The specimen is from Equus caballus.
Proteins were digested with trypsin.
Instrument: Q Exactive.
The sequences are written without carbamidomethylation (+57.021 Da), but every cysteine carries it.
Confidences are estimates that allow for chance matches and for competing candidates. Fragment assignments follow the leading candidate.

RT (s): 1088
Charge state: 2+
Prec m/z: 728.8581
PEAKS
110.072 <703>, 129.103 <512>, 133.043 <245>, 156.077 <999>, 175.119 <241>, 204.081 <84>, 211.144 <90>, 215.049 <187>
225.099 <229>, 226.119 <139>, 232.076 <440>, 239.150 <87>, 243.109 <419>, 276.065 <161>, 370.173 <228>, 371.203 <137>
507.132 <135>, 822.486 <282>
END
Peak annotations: 156.077 (y1+ +H), 243.109 (y2+ +S), 371.203 (y3+ +K), 822.486 (y7+), 232.076 (b2+ +AC), 507.132 (b4+ +CD), 225.099 (y2-H2O+), 204.081 (a2+), 211.144 (int(PL)), 276.065 (int(CD)), 110.072 (imm H), 133.043 (imm C(cam))
Sequence: ACCDKPLLQKSH - 0.99
Theoretical neutral mass: 1455.6963 Da; Precursor error: +3.7 ppm; Matched intensity: 74%; From protein: Albumin (ALB, P35747); Protein positions: 300-311; Protein's organism: Equus caballus; Observed mass: 1455.702 Da; Cleavage: one end was not made by the enzyme; Residues the ladder does not order: A1-C2, C3-D4, P6-Q9